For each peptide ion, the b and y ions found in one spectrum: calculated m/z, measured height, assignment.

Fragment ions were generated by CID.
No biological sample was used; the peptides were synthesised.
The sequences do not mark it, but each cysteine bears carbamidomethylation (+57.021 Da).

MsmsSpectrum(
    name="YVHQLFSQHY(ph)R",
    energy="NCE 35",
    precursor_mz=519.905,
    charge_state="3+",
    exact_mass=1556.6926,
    msms=[
    (175.119,341,"y1"),
    (200.603,114,"b3++"),
    (209.578,114,"y2++"),
    (263.139,568,"b2"),
    (278.107,341,"y3++"),
    (342.137,114,"y4++"),
    (385.653,796,"y5++"),
    (394.708,114,"b6++"),
    (400.198,1023,"b3"),
    (418.149,682,"y2"),
    (438.224,227,"b7++"),
    (459.187,796,"y6++"),
    (502.253,6476,"b8++"),
    (528.257,227,"b4"),
    (555.208,909,"y3"),
    (570.783,3069,"b9++"),
    (579.758,909,"y8++"),
    (641.341,341,"b5"),
    (648.288,10000,"y9++"),
    (683.266,1136,"y4"),
    (692.298,114,"b10++"),
    (697.822,909,"y10++"),
    (770.298,341,"y5"),
    (788.409,455,"b6"),
    (875.441,227,"b7"),
    (917.367,114,"y6"),
    (1030.451,114,"y7")
]
)

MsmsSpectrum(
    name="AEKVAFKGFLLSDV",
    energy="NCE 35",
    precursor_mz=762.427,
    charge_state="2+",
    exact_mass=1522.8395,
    msms=[
    (233.113,200,"y2"),
    (320.145,400,"y3"),
    (329.182,400,"b3"),
    (428.250,1801,"b4"),
    (433.229,500,"y4"),
    (499.287,1400,"b5"),
    (546.313,800,"y5"),
    (602.858,2300,"b11++"),
    (646.356,3401,"b6"),
    (662.387,3201,"y12++"),
    (693.382,100,"y6"),
    (703.888,10000,"b13++"),
    (726.909,300,"y13++"),
    (750.403,400,"y7"),
    (774.451,900,"b7"),
    (831.472,300,"b8"),
    (878.498,1500,"y8"),
    (978.541,1200,"b9"),
    (1025.567,2300,"y9"),
    (1091.625,2100,"b10"),
    (1096.604,4099,"y10"),
    (1195.672,2000,"y11"),
    (1204.709,2000,"b11"),
    (1291.741,300,"b12"),
    (1323.767,200,"y12")
]
)

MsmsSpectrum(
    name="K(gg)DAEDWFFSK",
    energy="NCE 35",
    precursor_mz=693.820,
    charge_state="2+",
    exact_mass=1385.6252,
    msms=[
    (234.145,1600,"y2"),
    (358.172,2800,"b2"),
    (381.213,4399,"y3"),
    (429.209,1600,"b3"),
    (430.183,300,"b6++"),
    (503.717,200,"b7++"),
    (515.237,100,"y8++"),
    (528.282,4900,"y4"),
    (558.252,1600,"b4"),
    (577.251,200,"b8++"),
    (620.767,200,"b9++"),
    (673.279,3899,"b5"),
    (714.361,6001,"y5"),
    (829.388,4399,"y6"),
    (859.358,2500,"b6"),
    (958.430,4199,"y7"),
    (1006.427,3201,"b7"),
    (1029.468,10000,"y8"),
    (1144.495,2300,"y9"),
    (1153.495,3101,"b8"),
    (1240.527,1200,"b9")
]
)

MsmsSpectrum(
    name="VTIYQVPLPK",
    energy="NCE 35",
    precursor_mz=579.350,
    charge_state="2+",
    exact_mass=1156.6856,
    msms=[
    (201.123,1200,"b2"),
    (244.166,2200,"y2"),
    (277.189,700,"y5++"),
    (314.207,400,"b3"),
    (357.250,500,"y3"),
    (422.750,600,"y7++"),
    (454.302,7900,"y4"),
    (477.271,1300,"b4"),
    (479.292,6802,"y8++"),
    (529.816,1400,"y9++"),
    (553.371,4500,"y5"),
    (605.329,1400,"b5"),
    (681.429,6602,"y6"),
    (704.398,3601,"b6"),
    (801.451,500,"b7"),
    (844.493,10000,"y7"),
    (914.535,3000,"b8"),
    (957.577,6602,"y8"),
    (1011.587,500,"b9"),
    (1058.625,400,"y9")
]
)